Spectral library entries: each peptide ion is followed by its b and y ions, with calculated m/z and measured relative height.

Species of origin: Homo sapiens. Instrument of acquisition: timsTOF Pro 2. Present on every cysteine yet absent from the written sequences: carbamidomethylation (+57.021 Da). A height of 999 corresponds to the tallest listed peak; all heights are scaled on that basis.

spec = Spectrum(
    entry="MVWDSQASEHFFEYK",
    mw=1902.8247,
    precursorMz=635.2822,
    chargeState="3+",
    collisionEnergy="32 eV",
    mz_values=np.array([310.176, 439.219, 500.232, 532.222, 543.748, 579.267, 586.287, 643.296, 686.812, 733.356, 744.326, 837.365, 870.414, 886.899, 999.457, 1086.489, 1157.526, 1487.644]),
    intensity_values=np.array([179, 889, 648, 90, 351, 482, 269, 696, 737, 365, 985, 999, 338, 276, 276, 69, 255, 152]),
    label=["y2", "y3", "y7^2+", "b4", "y8^2+", "y9^2+", "y4", "y10^2+", "y11^2+", "y5", "y12^2+", "y13^2+", "y6", "y14^2+", "y7", "y8", "y9", "y12"]
)

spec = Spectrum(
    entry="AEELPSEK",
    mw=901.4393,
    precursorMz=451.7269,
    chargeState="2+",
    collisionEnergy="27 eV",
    mz_values=np.array([201.087, 276.155, 330.130, 363.187, 460.240, 573.324, 627.298, 702.367, 831.409]),
    intensity_values=np.array([54, 136, 57, 201, 999, 404, 23, 151, 98]),
    label=["b2", "y2", "b3", "y3", "y4", "y5", "b6", "y6", "y7"]
)

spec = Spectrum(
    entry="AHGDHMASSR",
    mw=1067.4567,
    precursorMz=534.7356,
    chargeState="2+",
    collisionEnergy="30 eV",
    mz_values=np.array([209.103, 266.125, 349.183, 381.152, 420.220, 518.211, 551.261, 649.251, 688.320, 720.288, 803.346, 860.368, 997.427]),
    intensity_values=np.array([882, 574, 106, 500, 967, 755, 903, 372, 999, 478, 489, 957, 276]),
    label=["b2", "b3", "y3", "b4", "y4", "b5", "y5", "b6", "y6", "b7", "y7", "y8", "y9"]
)

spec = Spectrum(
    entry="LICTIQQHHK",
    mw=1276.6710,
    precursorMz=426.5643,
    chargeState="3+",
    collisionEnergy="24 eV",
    mz_values=np.array([284.172, 339.178, 387.206, 421.231, 446.243, 526.259, 549.289, 582.801, 677.348, 790.432, 891.480, 1051.510]),
    intensity_values=np.array([605, 315, 368, 228, 438, 938, 193, 639, 999, 526, 394, 114]),
    label=["y2", "y5^2+", "b3", "y3", "y7^2+", "y8^2+", "y4", "y9^2+", "y5", "y6", "y7", "y8"]
)

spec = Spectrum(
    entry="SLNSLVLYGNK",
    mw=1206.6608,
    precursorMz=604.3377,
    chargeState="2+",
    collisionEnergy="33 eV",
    mz_values=np.array([201.123, 261.156, 315.166, 318.177, 402.198, 481.241, 515.282, 594.325, 693.393, 806.477, 893.509, 1007.552]),
    intensity_values=np.array([723, 425, 700, 115, 597, 746, 678, 999, 930, 287, 138, 448]),
    label=["b2", "y2", "b3", "y3", "b4", "y4", "b5", "y5", "y6", "y7", "y8", "y9"]
)

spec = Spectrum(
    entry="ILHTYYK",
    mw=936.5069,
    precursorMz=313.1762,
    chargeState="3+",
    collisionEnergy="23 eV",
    mz_values=np.array([237.123, 310.176, 356.177, 364.234, 465.282, 473.239, 574.287, 711.346]),
    intensity_values=np.array([223, 284, 999, 184, 215, 323, 400, 177]),
    label=["y3^2+", "y2", "y5^2+", "b3", "b4", "y3", "y4", "y5"]
)

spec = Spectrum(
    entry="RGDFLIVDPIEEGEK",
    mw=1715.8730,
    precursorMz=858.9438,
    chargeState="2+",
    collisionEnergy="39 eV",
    mz_values=np.array([329.157, 333.177, 462.219, 476.225, 591.262, 702.393, 801.399, 801.462, 916.426, 916.489, 1015.494]),
    intensity_values=np.array([753, 475, 164, 524, 426, 410, 459, 393, 344, 999, 426]),
    label=["b3", "y3", "y4", "b4", "y5", "b6", "y7", "b7", "y8", "b8", "y9"]
)

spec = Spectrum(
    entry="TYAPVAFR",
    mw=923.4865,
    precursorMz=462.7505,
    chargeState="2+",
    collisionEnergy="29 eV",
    mz_values=np.array([265.118, 322.187, 336.155, 393.224, 433.208, 492.293, 589.346, 603.314, 660.383, 823.446]),
    intensity_values=np.array([445, 270, 105, 579, 275, 410, 999, 55, 575, 195]),
    label=["b2", "y2", "b3", "y3", "b4", "y4", "y5", "b6", "y6", "y7"]
)

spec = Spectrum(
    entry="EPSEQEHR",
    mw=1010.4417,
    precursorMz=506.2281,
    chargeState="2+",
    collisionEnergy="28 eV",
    mz_values=np.array([312.178, 441.220, 569.279, 698.322, 882.406]),
    intensity_values=np.array([999, 614, 614, 193, 193]),
    label=["y2", "y3", "y4", "y5", "y7"]
)

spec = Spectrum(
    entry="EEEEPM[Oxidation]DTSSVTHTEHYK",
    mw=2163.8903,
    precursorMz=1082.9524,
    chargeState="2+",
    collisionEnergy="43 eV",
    mz_values=np.array([310.176, 388.135, 447.235, 677.325, 761.266, 814.384, 876.293, 915.432, 1064.372]),
    intensity_values=np.array([674, 999, 774, 250, 799, 275, 824, 724, 300]),
    label=["y2", "b3", "y3", "y5", "b6", "y6", "b7", "y7", "b9"]
)